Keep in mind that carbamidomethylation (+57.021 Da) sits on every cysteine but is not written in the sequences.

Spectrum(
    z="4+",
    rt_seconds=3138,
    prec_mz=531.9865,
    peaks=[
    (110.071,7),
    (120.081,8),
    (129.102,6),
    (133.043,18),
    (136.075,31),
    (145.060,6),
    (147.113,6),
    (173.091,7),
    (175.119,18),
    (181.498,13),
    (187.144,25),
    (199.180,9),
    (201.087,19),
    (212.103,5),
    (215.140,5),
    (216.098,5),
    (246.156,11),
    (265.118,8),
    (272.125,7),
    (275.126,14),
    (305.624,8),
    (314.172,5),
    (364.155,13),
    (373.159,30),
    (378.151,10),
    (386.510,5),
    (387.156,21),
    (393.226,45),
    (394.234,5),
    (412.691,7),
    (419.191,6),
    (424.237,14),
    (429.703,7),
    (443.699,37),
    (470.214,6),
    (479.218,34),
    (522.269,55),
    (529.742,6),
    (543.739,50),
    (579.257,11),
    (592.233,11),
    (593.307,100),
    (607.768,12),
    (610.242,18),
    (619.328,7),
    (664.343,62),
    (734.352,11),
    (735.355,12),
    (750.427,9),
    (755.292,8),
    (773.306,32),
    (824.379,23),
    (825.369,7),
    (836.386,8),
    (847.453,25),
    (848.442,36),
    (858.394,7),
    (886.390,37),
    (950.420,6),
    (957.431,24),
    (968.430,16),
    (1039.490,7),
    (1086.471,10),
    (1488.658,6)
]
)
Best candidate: HHSM[Oxidation]TYLAEAGSCAAEFAR
Posterior probability: 99%
Not ruled out: none in contention
Calculated mass: 2123.9153 Da; Precursor mass error: +0.7 ppm; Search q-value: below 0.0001; Species: Toxoplasma gondii; Observed mass: 2123.917 Da; Residues the ladder does not order: S3-T5
Explained peaks:
* 593.307 = y5+
* 664.343 = y6+
* 522.269 = y4+
* 543.739 = b9++
* 393.226 = y3+
* 886.390 = b7+
* 443.699 = b7++
* 479.218 = b8++
* 773.306 = b6+
* 136.075 = imm(Y)
* 957.431 = b8+
* 824.379 = y7+
* 387.156 = b6++
* 201.087 = internal AE
* 133.043 = imm(C(cam))
* 610.242 = b5+
* 175.119 = y1+
* 968.430 = y9+
* 275.126 = b2+
* 607.768 = b11++
* 579.257 = b10++
* 592.233 = b5-H2O+
* 246.156 = y2+
* 1086.471 = b9+
* 378.151 = b6-H2O++
* 305.624 = b5++
* 120.081 = imm(F)
* 755.292 = b6-H2O+
* 265.118 = internal TY
* 110.071 = imm(H)
* 272.125 = internal AEA
* 858.394 = a7+
* 173.091 = internal AE-CO
* 412.691 = y7++
* 470.214 = b8-H2O++
* 419.191 = internal AAEF
* 145.060 = internal GS
* 950.420 = y9-H2O+
* 386.510 = b10+++
* 314.172 = internal LAE
* 216.098 = internal AGS

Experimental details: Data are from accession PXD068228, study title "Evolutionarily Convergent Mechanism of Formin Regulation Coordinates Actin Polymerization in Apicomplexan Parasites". Organism(s): Toxoplasma gondii ME49. Sample conditions: strain: ME49; extract: in-gel tryptic digest. Enzyme: trypsin. The mass spectrometer was Orbitrap Eclipse.